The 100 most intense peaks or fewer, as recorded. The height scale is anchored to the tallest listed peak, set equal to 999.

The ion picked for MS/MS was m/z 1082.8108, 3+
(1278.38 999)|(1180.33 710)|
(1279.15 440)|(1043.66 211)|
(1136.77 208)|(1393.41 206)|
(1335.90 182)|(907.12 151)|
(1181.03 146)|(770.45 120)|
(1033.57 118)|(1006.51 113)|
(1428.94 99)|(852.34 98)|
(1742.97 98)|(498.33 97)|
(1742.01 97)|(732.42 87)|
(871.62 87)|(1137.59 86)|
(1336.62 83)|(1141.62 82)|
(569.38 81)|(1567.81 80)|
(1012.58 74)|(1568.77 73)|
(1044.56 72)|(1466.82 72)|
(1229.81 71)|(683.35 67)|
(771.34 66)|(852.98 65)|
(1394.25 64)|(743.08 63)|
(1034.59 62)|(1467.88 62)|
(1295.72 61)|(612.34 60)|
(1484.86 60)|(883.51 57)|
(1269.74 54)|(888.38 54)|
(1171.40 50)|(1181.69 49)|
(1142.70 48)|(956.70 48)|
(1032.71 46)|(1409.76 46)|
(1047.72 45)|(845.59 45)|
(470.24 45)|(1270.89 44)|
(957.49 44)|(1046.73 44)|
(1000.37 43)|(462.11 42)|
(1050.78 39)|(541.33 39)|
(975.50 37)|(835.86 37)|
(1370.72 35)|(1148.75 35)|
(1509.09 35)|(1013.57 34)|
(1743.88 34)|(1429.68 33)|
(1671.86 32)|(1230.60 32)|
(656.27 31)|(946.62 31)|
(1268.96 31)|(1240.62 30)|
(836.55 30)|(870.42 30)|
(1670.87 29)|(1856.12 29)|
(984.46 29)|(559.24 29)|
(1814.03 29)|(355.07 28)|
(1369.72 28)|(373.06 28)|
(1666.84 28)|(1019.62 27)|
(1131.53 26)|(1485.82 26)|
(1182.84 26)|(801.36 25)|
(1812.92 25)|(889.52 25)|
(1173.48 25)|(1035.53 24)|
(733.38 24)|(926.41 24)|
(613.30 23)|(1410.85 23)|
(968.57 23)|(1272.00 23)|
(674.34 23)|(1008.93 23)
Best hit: ETC(cam)ADDPVSGEC(pam)VAAWDEVEELSAAASHAR
Chance of being right: 85%
PTMs: carbamidomethylation on C3 and propionamide on C12
Calculated monoisotopic mass: 3245.3877 Da
Precursor mass error: +7.0 ppm
Bonds covered: 24 of 29
Neutral mass: 3245.411 Da
Residues whose order the peaks leave open: E1-T2, G10-E11, S27-R30
Explained peaks:
y24 2+: 1278.38
y22 2+: 1180.33
y19 2+: 1043.66
y21 2+: 1136.77
y26 2+: 1393.41
y25 2+: 1335.90
y17 2+: 907.12
y8: 770.45
y28 3+: 1006.51
y27 2+: 1428.94
y16 13C: 1742.97
y16: 1742.01
y16 2+: 871.62
y11: 1141.62
y10: 1012.58
y14-H2O: 1466.82
y23 2+: 1229.81
y7: 683.35
y14-H2O 13C: 1467.88
y6: 612.34
y14: 1484.86
y9: 883.51
b8: 888.38
y11 13C: 1142.70
y18 2+: 956.70
y4: 470.24
y5: 541.33
b9: 975.50
y15 2+: 835.86
y10 13C: 1013.57
y15 13C: 1671.86
y12: 1240.62
b8-H2O: 870.42
y15: 1670.87
b5-H2O: 559.24
y17 13C: 1814.03
y13: 1369.72
y14 13C: 1485.82
y17: 1812.92
b8 13C: 889.52
y6 13C: 613.30
b6-H2O: 674.34

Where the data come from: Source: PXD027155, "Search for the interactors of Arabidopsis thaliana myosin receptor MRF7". The sample was taken from Arabidopsis thaliana. Sample details: strain: Col-0; material: whole seedlings; genotype: overexpression of GFP-ΔMRF7 (lacking DUF593); treatment: GFP-Trap pull-down; time: 2 weeks; medium: half-strength MS agar; extract: GFP-Trap co-immunoprecipitate, in-gel trypsin digest. Proteins were cut into peptides with trypsin. Fragmentation by CID; spectra measured on LTQ Orbitrap Velos. Fragments were measured at unit resolution, so match them within 0.5 m/z.